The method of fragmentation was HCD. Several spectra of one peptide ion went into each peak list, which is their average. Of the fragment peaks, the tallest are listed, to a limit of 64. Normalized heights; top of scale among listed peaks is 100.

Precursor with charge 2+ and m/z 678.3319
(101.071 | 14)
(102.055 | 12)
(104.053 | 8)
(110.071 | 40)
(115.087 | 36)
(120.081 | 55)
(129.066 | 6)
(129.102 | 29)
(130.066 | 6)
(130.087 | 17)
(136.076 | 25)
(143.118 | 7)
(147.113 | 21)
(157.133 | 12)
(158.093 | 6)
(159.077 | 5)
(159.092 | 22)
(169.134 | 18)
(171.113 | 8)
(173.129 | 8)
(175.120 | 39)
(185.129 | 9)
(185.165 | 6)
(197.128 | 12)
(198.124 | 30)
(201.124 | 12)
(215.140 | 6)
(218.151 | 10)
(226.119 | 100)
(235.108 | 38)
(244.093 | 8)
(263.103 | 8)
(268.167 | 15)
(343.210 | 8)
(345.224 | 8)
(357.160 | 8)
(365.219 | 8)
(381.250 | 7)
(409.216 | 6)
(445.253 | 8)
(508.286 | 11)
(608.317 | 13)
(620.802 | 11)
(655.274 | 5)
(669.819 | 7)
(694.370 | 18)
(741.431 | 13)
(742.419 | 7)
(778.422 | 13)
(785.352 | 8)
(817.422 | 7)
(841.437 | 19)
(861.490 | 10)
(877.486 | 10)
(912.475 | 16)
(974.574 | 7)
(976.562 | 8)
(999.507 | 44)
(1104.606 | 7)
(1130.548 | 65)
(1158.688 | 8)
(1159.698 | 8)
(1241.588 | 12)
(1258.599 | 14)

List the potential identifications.
PQMSAFWYAVR [99%]

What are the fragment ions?
101.071,immonium Q
104.053,immonium M
120.081,immonium F
136.076,immonium Y
143.118,internal AV-CO
158.093,y1-NH3
159.077,internal SA
159.092,immonium W
171.113,internal AV
175.120,y1
198.124,a2
226.119,b2
235.108,internal YA
345.224,y3
357.160,b3
508.286,y4
620.802,y10-H2O²⁺
669.819,parent-NH3²⁺
694.370,y5
841.437,y6
912.475,y7
999.507,y8
1130.548,y9
1241.588,y10-NH3
1258.599,y10